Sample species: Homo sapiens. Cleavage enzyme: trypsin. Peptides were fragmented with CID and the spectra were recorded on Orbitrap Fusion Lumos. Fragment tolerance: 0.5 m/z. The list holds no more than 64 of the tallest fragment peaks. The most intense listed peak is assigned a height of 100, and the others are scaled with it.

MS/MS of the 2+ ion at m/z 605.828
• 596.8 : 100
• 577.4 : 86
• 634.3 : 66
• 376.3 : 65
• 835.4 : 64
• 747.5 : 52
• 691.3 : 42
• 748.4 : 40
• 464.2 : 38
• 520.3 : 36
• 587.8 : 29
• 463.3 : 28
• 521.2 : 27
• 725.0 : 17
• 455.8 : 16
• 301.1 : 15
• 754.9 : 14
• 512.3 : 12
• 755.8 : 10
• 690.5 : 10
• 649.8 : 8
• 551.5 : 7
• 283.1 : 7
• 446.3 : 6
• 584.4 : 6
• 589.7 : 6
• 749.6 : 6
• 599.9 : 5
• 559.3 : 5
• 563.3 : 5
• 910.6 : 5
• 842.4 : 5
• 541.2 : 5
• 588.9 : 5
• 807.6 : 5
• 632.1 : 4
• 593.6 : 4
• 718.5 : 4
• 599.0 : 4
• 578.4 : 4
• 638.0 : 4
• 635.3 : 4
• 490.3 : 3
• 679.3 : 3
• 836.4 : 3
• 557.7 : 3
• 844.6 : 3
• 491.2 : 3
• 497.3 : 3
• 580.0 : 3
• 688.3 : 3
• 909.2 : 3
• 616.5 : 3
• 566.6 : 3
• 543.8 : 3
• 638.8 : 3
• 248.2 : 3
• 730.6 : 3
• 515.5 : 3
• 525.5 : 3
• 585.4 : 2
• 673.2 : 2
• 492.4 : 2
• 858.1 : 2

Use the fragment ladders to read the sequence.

A neutral mass of 1209.641 Da follows from the precursor at m/z 605.828 with charge 2+.

y series, reading in from the C-terminus, initial value water plus a proton (19.018):
y1 376.3: +357.3 = K(+229.16)
y2 463.3: +87.0 = S
y3 520.3: +57.0 = G
y4 634.3: +114.0 = N
Delta (MH+ - last y): 576.3 = an unread stretch

b ions: N-terminus first, starting mass one proton (1.007):
b1 301.1: +300.1 = A with the terminal +229.16
b3 577.4: +276.3 = a gap (could be E + F, or E + M(+15.99), or L/I + Y, in either order)
b4 691.3: +113.9 = N
b6 835.4: +144.1 = a gap (could be G + S, in either order)
MH+ less water exceeds the last b ion by 357.2, corresponding to K(+229.16)

The steps fix [TMT6plex]-A<276.3>NGSK[TMT6plex], where a mass stands for residues that they leave open.

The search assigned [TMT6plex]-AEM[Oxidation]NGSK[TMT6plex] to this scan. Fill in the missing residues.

276.3 = EM[Oxidation] (calculated 276.078)
Whole peptide: calculated 1209.643 Da, measured 1209.641.

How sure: confident
Ions assigned:
- 301.1: b1
- 376.3: y1
- 446.3: y2-NH3
- 455.8: y6(2+)
- 463.3: y2
- 520.3: y3
- 559.3: b3-H2O
- 577.4: b3
- 578.4: b3+i
- 596.8: p-H2O(2+)
- 634.3: y4
- 635.3: y4+i
- 673.2: b4-H2O
- 691.3: b4
- 835.4: b6
- 836.4: b6+i